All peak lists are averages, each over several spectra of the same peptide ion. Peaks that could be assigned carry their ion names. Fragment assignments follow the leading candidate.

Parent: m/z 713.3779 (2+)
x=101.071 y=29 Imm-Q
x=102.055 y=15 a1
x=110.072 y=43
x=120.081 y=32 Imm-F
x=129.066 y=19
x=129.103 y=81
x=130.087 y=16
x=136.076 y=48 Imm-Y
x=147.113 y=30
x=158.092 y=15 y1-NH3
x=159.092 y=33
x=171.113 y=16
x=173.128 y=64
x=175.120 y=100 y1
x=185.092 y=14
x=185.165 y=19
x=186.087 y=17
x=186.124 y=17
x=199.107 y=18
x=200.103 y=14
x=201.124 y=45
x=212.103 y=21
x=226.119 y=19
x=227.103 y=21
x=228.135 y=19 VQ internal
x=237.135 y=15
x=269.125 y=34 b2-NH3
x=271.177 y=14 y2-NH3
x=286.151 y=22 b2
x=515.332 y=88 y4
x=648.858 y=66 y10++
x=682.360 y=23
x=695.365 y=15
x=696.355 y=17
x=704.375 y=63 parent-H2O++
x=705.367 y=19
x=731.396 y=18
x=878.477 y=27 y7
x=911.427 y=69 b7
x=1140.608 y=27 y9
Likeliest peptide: ERYVFTDVQLR
Posterior probability: 0.99
Modifications: none | Chemical formula: C64H100N18O19 | Calculated mass: 1424.7412 Da | Intensity explained: 52% | Cleavages seen: 5 of 10 | Species: Escherichia coli | Residues the ladder does not order: Y3-V4, F5-D7, V8-L10

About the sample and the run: The sample originates from Escherichia coli. Fragment ions were generated by HCD.